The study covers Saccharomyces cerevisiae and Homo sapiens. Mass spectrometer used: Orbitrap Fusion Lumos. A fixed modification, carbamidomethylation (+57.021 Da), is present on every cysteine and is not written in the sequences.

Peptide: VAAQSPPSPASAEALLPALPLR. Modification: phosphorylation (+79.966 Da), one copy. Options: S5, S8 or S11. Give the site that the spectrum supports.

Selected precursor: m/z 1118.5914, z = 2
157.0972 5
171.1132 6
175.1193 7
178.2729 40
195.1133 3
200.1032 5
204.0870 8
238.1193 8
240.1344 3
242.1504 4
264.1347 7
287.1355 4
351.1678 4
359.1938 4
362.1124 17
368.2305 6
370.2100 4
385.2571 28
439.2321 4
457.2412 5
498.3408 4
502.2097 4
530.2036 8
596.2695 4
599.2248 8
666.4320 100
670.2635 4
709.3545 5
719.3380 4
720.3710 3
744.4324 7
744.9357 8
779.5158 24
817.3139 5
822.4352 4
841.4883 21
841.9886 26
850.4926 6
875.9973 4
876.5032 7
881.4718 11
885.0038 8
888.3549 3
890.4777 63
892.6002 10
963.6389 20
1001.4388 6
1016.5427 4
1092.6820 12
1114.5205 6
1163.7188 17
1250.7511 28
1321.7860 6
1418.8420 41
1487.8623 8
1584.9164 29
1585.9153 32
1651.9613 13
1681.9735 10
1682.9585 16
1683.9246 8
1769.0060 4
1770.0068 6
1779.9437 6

The position is S8, as in VAAQSPPS(+79.97)PASAEALLPALPLR. The site that agrees with b5 at 457.2412, y17^2 at 890.4777 and y17 at 1779.9437 is S8 and not S5. The site that agrees with y12 at 1250.7511, y13 at 1321.7860 and y14 at 1418.8420 is S8 and not S11.

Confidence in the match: confident, 99%
Marked peaks: y1 175.1193; y3 385.2571; y4 498.3408; y6 666.4320; y7 779.5158; y8 892.6002; y9 963.6389; y10 1092.6820; y11 1163.7188; y12 1250.7511; y13 1321.7860; y14 1418.8420; y17 1779.9437; y17^2 890.4777; b2 171.1132; b3 242.1504; b4 370.2100; b5 457.2412; y3-NH3 368.2305; y15-H3PO4 1487.8623; y15-H3PO4^2 744.4324; y16-H3PO4 1584.9164; y17-H3PO4 1681.9735; y17-H3PO4^2 841.4883; y17-H2O^2 881.4718; y18-H3PO4 1769.0060; y18-H3PO4^2 885.0038; b5-H2O 439.2321; b8-H3PO4 720.3710; internal PP 195.1133; internal AQ 200.1032; internal AQS 287.1355; internal PPS(+79.97) 362.1124; internal PPS(+79.97)PA 530.2036; y15-H3PO4^2 iso1 744.9357; y17-H3PO4^2 iso1 841.9886; y16-H3PO4 iso1 1585.9153; y17-H3PO4 iso1 1682.9585; y18-H3PO4 iso1 1770.0068